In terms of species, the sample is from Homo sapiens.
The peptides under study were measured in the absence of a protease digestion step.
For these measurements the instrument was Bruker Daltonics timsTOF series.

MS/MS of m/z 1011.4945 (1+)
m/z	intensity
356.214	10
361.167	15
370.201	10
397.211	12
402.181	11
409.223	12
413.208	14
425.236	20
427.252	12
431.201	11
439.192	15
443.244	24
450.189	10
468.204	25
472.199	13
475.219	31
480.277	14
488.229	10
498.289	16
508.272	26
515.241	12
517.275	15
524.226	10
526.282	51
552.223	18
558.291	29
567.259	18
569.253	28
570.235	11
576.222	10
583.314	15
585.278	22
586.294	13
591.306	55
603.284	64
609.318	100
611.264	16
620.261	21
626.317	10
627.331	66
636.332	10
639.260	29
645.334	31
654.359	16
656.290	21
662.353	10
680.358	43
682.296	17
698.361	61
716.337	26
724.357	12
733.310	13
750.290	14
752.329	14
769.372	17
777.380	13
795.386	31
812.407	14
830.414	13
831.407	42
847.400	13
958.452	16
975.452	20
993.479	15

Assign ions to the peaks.
y4 468.204
y5 569.253
y6 656.290
y7 769.372
b3 356.214
b4 443.244
b6 645.334
b8 830.414
y4-18 450.189
y5-17 552.223
y6-17 639.260
y7-17 752.329
b4-18 425.236
b5-18 526.282
b6-18 627.331
b7-18 698.361
b8-18 812.407
precursor-18 993.479
int(STTA) 361.167

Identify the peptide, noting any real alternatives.
ELISTTANY
Confidence: near certain, 99%

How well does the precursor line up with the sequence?
Calculation gives m/z 1011.4993, hence an error of -4.8 ppm.

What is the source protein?
Protein Red (IK, Q13123), residues 118 to 126.

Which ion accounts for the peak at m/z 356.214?
You are looking at b3 at m/z 356.214, which corresponds to the first 3 residues (ELI), charge 1+.

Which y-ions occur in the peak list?
y4, y5, y6 and y7.